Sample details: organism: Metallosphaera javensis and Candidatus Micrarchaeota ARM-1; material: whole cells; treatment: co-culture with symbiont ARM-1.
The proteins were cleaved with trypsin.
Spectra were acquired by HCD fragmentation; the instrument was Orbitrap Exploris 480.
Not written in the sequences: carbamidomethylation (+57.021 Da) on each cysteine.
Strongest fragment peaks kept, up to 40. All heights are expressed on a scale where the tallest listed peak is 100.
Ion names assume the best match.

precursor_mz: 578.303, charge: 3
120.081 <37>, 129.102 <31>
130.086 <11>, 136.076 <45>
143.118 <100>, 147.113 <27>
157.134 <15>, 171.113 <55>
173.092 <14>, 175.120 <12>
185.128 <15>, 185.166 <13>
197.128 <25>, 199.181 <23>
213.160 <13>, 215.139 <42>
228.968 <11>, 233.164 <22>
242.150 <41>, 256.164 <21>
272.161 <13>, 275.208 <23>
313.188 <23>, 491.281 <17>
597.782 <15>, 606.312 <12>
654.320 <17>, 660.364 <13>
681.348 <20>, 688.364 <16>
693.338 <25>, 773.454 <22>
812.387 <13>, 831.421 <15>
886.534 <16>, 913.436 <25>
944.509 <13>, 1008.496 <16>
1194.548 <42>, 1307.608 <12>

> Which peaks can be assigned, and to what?
m/z 143.118: a2
m/z 171.113: b2
m/z 1194.548: y11
m/z 242.150: b3
m/z 129.102: y1-H2O
m/z 147.113: y1
m/z 693.338: y6
m/z 275.208: y2
m/z 313.188: b4
m/z 256.164: int. LAA
m/z 491.281: y4
m/z 654.320: y12 2+
m/z 1008.496: y9
m/z 185.128: int. LA
m/z 157.134: int. LA-CO
m/z 597.782: y11 2+
m/z 606.312: y5
m/z 130.086: y1-NH3

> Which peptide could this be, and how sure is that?
GLAAIIGEDSLSDTDKK
How sure: 99%

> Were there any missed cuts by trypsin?
1 left uncut: after K16.

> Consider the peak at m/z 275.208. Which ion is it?
m/z 275.208 represents y2, namely the last 2 residues (KK), charge 1+.

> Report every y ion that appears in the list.
y1, y2, y4, y5, y6, y9, y11 and y12.

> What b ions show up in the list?
b2, b3 and b4.